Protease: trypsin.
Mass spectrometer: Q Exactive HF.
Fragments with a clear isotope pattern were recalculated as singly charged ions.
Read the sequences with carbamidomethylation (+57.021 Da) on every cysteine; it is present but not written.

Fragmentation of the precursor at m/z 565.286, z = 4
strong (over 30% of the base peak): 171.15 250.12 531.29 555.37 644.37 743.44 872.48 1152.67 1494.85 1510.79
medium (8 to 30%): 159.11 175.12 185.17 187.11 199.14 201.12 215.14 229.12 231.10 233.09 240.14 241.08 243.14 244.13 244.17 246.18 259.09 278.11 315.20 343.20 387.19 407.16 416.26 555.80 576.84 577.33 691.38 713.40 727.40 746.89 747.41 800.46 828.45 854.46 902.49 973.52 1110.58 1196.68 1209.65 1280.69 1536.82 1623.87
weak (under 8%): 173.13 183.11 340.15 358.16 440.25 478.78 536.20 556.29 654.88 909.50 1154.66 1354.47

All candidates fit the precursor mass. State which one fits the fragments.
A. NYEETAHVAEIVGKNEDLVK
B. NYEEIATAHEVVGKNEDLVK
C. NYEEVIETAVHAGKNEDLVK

C
The counts of b and y ions that match are 5 for A, 5 for B and 13 for C.

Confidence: secure
Fragment matches: 246.18 [y2], 250.12 [a2], 278.11 [b2], 340.15 [EEV-H2O internal], 358.16 [EEV internal], 407.16 [b3], 536.20 [b4], 555.80 [y10 2+], 691.38 [y13 2+], 746.89 [y14-H2O 2+], 828.45 [y7-NH3], 902.49 [y8], 973.52 [y9], 1110.58 [y10], 1209.65 [y11], 1280.69 [y12], 1510.79 [y14], 1623.87 [y15]